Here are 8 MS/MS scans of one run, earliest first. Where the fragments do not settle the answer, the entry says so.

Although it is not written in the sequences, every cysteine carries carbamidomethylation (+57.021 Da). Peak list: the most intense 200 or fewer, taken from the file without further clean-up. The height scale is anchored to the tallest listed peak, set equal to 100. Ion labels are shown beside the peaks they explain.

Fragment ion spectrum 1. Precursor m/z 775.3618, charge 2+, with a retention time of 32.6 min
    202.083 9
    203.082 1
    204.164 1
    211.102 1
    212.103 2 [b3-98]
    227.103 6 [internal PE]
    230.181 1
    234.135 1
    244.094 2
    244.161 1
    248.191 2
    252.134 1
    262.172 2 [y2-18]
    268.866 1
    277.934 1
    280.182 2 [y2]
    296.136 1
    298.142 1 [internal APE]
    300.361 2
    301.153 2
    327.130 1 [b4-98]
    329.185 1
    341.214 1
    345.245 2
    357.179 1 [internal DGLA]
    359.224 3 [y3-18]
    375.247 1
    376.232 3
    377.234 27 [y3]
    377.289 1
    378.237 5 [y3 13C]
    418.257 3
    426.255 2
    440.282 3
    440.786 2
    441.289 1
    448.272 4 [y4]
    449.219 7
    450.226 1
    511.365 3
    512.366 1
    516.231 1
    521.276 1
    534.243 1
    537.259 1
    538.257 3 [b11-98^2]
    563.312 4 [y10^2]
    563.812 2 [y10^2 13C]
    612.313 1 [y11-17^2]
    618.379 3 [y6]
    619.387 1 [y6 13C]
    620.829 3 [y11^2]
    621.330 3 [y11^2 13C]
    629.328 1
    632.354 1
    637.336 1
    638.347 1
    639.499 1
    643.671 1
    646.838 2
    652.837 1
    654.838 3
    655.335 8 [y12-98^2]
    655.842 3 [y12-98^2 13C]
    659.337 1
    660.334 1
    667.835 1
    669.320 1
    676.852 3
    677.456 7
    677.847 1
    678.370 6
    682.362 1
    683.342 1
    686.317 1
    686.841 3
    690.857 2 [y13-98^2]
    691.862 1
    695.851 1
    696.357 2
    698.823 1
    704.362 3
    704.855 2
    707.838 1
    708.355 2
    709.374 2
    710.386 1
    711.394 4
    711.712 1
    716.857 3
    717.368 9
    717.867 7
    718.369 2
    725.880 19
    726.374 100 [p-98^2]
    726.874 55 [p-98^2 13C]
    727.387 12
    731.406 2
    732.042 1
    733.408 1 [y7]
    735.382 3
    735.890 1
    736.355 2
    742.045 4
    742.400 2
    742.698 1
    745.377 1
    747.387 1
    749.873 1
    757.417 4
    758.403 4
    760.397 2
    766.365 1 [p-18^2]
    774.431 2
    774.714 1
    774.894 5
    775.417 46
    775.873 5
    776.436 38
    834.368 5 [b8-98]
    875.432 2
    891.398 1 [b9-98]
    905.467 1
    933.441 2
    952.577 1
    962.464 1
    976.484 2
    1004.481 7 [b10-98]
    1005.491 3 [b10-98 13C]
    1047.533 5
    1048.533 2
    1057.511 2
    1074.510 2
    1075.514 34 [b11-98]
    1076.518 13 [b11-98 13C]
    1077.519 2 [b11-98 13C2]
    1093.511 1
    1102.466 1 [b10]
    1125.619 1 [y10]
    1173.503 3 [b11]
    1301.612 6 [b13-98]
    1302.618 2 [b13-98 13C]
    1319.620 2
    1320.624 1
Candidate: AAS[+79.9663]DTER[+6.0201]DGLAPEK[+4.0251]
Est. probability: 99%
Calculated mass: 1548.7066 Da; Error: +1.6 ppm; Matched intensity: 50%; Measured neutral mass: 1548.709 Da

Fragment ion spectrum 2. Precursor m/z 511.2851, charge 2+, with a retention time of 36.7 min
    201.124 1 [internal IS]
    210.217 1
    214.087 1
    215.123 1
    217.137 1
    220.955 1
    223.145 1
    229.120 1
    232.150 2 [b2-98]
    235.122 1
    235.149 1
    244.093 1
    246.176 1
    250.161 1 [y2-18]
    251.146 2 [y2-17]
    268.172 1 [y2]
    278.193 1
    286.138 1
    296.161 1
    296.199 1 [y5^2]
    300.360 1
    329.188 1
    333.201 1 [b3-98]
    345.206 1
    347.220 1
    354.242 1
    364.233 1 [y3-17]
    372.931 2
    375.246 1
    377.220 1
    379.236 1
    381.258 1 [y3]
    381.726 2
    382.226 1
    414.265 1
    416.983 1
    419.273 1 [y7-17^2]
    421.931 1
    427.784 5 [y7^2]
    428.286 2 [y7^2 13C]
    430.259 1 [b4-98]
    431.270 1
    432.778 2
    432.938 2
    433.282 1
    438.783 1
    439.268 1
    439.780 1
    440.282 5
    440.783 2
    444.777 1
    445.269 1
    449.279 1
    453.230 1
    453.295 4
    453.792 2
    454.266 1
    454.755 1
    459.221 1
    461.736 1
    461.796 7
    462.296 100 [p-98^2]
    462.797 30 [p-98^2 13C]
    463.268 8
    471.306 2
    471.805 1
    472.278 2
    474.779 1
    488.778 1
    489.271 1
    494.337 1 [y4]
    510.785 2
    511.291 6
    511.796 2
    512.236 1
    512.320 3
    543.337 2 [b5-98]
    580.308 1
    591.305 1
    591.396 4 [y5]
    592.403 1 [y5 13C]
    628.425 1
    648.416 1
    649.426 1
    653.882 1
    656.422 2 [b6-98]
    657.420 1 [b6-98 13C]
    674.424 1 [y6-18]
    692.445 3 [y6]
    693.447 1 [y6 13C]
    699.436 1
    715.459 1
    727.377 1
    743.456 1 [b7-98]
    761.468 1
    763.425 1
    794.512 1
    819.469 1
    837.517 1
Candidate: S[+79.9663]R[+6.0201]TPLISR[+6.0201]
Est. probability: 99%
Calculated mass: 1020.5520 Da; Error: +3.6 ppm; Matched intensity: 64%; Measured neutral mass: 1020.556 Da

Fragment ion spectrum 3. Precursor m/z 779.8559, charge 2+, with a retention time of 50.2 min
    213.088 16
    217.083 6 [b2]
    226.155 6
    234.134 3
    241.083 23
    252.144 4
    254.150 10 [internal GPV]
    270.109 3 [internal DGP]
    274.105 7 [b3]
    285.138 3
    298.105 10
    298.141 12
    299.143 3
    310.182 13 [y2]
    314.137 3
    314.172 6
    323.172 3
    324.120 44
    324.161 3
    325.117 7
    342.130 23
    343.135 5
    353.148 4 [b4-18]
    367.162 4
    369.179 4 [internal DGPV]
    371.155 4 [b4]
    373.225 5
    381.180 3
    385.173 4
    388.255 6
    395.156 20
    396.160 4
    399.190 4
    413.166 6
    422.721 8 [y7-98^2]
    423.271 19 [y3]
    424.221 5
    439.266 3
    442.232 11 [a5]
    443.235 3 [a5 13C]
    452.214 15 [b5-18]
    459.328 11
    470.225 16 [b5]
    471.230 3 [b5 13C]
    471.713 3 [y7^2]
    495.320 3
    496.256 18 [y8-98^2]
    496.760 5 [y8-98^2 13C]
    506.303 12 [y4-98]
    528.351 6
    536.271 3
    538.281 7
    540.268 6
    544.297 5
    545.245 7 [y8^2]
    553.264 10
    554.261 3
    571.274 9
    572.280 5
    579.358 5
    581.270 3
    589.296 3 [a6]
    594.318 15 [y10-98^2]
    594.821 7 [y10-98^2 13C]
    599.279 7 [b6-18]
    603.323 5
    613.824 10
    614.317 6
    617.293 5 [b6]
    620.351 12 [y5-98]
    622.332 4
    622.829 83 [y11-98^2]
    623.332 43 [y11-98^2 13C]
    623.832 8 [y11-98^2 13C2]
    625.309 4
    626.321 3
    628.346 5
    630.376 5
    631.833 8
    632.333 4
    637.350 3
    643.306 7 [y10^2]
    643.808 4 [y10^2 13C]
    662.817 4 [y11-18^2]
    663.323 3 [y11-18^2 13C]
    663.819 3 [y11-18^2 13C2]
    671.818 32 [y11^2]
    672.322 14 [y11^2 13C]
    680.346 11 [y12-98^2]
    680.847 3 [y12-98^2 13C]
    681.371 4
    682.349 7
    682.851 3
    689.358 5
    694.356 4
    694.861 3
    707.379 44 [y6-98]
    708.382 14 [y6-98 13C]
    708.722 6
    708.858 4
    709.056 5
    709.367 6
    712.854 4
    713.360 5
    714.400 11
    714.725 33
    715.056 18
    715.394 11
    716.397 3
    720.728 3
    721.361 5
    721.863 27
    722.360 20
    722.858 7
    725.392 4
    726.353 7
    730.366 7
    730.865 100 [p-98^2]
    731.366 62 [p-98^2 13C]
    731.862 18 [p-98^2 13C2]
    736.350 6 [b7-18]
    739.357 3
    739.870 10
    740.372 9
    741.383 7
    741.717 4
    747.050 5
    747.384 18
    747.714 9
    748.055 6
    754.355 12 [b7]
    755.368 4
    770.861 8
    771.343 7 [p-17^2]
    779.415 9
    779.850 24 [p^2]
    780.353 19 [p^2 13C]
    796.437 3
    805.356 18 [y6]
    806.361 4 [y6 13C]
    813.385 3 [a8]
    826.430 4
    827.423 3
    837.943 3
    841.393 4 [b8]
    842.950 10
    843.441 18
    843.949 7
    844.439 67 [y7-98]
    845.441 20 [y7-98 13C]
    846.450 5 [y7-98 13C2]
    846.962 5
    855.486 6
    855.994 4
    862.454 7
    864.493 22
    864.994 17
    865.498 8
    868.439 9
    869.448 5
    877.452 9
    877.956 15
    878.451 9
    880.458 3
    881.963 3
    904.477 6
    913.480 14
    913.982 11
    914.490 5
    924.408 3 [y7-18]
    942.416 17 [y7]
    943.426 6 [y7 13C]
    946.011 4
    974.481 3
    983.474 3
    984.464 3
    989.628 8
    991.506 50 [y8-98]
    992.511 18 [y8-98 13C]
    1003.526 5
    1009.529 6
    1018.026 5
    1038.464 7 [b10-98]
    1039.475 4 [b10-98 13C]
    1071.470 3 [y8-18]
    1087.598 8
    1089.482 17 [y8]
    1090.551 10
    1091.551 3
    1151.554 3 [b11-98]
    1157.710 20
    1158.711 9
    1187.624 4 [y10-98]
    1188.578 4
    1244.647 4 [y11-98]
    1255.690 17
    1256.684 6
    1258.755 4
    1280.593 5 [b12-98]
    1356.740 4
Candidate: TDGPVFHSNT[+79.9663]LER[+6.0201]
Est. probability: 95%
Could also be: TDGPVFHS[+79.9663]NTLER[+6.0201] - 5%
The doubt is over which residue is modified.
Calculated mass: 1557.6920 Da; Error: +3.4 ppm; Matched intensity: 50%; Measured neutral mass: 1557.697 Da

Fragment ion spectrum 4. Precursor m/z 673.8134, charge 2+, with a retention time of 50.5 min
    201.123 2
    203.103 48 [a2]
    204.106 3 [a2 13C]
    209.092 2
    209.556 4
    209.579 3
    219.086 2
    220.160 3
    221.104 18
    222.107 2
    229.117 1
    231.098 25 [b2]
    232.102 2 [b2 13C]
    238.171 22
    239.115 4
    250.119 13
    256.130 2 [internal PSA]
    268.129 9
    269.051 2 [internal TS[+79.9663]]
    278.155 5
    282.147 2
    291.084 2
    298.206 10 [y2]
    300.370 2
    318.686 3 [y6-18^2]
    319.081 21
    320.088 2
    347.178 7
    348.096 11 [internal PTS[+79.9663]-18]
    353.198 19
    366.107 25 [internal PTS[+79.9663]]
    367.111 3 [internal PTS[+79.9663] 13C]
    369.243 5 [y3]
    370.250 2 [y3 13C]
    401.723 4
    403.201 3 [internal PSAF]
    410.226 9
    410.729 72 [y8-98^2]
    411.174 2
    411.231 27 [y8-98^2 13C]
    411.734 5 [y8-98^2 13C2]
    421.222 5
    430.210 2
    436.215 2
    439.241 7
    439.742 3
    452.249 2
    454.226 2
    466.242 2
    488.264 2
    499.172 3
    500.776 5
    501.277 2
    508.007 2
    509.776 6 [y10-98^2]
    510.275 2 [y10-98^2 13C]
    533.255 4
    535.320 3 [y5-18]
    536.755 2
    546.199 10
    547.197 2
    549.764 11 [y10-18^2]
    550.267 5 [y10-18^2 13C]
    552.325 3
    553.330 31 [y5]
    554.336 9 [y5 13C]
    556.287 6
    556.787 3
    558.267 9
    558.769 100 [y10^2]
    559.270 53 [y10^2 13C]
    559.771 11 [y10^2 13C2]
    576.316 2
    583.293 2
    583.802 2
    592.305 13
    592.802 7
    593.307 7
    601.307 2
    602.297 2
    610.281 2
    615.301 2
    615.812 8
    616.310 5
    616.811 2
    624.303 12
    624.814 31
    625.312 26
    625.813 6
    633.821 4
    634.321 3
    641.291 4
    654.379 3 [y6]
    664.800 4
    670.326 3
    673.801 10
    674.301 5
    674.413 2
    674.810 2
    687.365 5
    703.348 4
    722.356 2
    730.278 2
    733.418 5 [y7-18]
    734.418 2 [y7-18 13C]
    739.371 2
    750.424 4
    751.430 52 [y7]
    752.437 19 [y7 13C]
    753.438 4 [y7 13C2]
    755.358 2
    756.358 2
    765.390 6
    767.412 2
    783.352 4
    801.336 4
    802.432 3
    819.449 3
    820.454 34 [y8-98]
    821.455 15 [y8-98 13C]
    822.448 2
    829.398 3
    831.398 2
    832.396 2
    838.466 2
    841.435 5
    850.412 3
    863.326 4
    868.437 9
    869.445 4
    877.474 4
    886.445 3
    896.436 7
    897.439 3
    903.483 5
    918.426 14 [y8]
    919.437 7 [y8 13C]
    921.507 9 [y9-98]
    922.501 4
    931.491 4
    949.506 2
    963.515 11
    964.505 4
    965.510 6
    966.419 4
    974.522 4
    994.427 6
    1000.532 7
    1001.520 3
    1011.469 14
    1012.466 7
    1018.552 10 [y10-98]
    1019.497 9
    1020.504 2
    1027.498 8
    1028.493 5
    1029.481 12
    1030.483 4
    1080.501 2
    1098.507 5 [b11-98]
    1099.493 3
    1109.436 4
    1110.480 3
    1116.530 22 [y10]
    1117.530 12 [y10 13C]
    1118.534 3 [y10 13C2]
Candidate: TEPTS[+79.9663]PTPSAFK[+4.0251]
Est. probability: 99%
Calculated mass: 1345.6105 Da; Error: +1.3 ppm; Matched intensity: 52%; Measured neutral mass: 1345.612 Da

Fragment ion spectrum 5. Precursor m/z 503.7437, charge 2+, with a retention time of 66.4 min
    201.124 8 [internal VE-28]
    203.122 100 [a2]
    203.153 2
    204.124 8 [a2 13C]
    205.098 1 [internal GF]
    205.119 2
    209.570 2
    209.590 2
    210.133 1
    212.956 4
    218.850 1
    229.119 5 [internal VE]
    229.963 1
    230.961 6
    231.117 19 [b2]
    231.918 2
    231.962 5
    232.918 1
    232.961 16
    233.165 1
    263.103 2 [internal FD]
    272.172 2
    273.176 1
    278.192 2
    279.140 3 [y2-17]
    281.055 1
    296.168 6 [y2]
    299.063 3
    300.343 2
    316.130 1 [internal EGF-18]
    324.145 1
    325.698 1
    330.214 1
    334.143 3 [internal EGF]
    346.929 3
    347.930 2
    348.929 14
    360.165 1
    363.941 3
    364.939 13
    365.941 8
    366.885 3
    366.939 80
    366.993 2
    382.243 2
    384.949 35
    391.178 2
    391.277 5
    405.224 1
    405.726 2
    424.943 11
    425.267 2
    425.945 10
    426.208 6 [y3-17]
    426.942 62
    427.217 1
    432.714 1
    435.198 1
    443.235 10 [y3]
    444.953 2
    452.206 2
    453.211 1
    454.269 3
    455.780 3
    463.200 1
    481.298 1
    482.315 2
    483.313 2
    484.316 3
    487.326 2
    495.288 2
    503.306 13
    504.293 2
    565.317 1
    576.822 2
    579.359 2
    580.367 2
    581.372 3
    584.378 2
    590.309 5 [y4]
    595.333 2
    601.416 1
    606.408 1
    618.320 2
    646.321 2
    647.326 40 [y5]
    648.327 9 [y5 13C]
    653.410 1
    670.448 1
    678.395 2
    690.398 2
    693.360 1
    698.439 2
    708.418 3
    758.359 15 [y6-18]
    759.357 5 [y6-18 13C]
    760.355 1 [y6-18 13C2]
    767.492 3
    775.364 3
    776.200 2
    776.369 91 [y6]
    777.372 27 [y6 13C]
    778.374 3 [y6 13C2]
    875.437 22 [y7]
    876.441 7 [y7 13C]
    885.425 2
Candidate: MVEGFFDR[+6.0201]
Est. probability: 99%
Calculated mass: 1005.4685 Da; Error: +4.3 ppm; Matched intensity: 49%; Measured neutral mass: 1005.473 Da

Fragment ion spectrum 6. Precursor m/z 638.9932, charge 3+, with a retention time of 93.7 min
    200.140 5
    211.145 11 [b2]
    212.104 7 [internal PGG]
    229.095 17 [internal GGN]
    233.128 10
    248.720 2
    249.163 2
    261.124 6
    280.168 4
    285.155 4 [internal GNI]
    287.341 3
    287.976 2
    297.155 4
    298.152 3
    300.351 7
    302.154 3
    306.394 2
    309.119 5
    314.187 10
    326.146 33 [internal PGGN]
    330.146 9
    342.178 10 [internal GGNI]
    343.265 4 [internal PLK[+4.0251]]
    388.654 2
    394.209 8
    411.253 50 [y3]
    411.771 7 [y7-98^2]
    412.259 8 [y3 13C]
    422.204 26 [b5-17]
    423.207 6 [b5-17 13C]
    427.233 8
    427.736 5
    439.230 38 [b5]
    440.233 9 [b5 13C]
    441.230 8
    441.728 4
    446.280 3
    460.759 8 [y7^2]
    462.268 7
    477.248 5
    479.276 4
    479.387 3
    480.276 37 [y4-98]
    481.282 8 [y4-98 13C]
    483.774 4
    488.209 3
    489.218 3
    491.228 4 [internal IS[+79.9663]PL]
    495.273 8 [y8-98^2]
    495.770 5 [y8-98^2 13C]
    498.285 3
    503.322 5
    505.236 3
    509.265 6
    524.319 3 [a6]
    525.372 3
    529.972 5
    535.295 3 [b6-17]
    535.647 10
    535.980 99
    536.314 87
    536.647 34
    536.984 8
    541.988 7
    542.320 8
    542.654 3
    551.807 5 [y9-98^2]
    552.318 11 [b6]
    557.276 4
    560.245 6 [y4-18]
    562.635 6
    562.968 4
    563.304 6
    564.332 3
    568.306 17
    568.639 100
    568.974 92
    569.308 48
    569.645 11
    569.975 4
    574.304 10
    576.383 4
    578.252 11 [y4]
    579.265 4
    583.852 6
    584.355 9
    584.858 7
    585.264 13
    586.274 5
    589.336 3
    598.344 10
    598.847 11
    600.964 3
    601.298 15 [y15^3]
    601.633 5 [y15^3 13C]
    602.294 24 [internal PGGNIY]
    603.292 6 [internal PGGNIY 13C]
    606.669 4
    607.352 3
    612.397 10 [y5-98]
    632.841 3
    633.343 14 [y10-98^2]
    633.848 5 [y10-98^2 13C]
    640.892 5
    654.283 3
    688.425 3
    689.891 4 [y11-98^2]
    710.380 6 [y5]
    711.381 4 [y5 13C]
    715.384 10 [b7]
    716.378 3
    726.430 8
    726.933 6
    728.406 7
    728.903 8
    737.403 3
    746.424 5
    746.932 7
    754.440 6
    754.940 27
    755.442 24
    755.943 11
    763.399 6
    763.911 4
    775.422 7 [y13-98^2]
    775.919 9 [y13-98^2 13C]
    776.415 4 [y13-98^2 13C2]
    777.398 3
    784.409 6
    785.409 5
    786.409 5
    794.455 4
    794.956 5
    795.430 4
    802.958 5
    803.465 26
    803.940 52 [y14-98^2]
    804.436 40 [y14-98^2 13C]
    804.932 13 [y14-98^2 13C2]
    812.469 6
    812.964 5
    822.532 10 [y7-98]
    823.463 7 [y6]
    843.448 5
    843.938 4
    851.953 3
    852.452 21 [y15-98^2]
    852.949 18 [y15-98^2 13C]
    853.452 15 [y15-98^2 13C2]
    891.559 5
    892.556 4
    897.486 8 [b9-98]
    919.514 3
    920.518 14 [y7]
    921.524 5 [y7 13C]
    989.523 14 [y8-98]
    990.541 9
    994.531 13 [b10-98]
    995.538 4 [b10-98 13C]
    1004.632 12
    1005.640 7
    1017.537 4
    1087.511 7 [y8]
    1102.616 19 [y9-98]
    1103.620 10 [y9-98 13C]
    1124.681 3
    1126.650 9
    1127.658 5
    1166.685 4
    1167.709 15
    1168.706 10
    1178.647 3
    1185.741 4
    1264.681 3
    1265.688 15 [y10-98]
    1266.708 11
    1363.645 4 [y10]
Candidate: IPGGNIYIS[+79.9663]PLK[+4.0251]S[+79.9663]PYK[+4.0251]
Est. probability: 99%
Calculated mass: 1913.9545 Da; Error: +1.7 ppm; Matched intensity: 39%; Measured neutral mass: 1913.958 Da

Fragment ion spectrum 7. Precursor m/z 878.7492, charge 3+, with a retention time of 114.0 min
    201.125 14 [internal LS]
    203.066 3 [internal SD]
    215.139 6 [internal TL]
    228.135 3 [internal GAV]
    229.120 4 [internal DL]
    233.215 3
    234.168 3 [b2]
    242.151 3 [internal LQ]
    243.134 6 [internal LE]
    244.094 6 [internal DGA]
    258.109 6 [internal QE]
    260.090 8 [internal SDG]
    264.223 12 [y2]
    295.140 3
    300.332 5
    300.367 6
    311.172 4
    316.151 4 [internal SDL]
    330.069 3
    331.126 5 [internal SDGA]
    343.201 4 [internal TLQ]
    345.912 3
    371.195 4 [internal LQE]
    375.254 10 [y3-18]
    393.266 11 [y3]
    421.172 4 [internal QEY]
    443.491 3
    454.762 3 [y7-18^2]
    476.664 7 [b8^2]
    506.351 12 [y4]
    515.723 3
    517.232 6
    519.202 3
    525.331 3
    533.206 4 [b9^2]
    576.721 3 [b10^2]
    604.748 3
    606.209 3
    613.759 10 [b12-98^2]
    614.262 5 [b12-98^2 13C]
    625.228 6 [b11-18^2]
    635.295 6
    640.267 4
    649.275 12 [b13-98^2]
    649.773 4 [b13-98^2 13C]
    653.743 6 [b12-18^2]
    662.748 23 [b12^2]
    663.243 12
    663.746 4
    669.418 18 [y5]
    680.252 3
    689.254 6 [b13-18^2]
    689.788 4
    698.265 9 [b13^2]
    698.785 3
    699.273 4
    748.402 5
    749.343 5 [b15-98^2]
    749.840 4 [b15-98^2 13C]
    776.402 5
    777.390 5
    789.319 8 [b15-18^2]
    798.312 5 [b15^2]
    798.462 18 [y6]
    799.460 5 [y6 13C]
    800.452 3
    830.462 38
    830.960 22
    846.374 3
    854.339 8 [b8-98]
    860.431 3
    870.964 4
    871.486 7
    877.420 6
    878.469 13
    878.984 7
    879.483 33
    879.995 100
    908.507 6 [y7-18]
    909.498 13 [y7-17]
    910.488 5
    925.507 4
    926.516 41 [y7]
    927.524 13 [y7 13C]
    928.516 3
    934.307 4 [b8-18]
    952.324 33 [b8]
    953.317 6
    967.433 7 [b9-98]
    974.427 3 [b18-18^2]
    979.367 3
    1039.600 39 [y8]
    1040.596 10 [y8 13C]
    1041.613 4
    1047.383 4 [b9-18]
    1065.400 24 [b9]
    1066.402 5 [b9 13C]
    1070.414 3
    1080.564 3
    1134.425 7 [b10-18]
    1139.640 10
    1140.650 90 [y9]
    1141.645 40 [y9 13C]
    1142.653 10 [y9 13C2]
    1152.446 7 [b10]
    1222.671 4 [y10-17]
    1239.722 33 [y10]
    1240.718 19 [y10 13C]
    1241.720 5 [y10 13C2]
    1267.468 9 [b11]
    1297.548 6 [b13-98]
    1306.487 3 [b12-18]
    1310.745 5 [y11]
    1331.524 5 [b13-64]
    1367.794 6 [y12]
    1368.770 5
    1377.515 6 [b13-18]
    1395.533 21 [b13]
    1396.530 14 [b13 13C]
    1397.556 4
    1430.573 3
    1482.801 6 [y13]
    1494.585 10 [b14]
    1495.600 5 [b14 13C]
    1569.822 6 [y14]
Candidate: AR[+6.0201]SM[+15.9949]DS[+79.9663]SDLSDGAVTLQEYLELK[+4.0251]
Est. probability: 50%
Could also be: AR[+6.0201]S[+79.9663]M[+15.9949]DSSDLSDGAVTLQEYLELK[+4.0251] - 35%; AR[+6.0201]SM[+15.9949]DSS[+79.9663]DLSDGAVTLQEYLELK[+4.0251] - 10%
The doubt is over which residue is modified.
Measured neutral mass: 2633.226 Da

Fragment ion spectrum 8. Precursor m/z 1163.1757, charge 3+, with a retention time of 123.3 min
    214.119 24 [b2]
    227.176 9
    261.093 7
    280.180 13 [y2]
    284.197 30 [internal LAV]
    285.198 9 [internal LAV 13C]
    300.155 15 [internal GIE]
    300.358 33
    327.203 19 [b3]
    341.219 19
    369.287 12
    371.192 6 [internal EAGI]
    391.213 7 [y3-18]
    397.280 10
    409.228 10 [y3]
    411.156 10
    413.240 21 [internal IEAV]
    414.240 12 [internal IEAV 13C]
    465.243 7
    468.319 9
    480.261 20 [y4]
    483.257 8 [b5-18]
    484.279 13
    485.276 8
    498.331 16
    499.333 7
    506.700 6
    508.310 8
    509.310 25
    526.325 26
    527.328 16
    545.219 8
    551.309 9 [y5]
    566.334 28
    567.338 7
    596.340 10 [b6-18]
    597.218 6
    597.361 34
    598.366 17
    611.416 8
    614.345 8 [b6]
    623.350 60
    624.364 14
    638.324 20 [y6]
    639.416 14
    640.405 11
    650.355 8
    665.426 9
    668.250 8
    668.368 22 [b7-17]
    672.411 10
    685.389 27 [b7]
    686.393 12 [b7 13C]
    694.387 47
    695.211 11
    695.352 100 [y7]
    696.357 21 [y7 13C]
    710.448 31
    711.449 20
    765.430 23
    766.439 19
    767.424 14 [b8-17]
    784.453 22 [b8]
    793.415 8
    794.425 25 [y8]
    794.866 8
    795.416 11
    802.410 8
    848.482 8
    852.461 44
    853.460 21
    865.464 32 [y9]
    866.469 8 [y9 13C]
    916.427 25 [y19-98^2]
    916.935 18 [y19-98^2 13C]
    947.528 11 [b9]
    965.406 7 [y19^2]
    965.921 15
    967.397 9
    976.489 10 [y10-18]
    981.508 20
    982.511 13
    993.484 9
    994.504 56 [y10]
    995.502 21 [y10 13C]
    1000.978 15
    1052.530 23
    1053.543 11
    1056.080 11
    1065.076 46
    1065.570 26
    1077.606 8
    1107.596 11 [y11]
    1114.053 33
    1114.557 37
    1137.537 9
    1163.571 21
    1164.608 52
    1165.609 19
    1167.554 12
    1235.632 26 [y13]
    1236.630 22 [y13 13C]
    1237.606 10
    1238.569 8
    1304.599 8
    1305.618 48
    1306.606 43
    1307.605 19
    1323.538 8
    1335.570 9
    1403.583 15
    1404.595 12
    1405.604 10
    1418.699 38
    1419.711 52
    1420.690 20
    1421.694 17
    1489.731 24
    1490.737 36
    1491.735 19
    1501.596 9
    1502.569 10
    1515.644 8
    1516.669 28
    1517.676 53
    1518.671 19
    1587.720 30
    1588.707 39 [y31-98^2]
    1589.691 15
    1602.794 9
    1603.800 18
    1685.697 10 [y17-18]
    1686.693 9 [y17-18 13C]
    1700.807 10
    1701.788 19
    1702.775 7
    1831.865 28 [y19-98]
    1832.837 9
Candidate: NVLSSLAVYAEDS[+79.9663]EPES[+79.9663]DGEAGIEAVGSAAEEK[+4.0251]
Est. probability: 98%
Calculated mass: 3486.4790 Da; Error: +7.5 ppm; Matched intensity: 32%; Measured neutral mass: 3486.505 Da

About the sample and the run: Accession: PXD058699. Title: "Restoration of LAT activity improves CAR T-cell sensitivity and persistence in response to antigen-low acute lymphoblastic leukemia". The sample derives from Homo sapiens. Sample conditions: strain: Jurkat (CD22BBz CAR clone) co-incubated with NALM6; material: cells; time: 15 min co-incubation; extract: phosphopeptides (TiO2 and Fe-NTA enrichment); fraction: high pH fraction 11. The sample was digested using trypsin. Instrument: Q Exactive HF-X, HCD.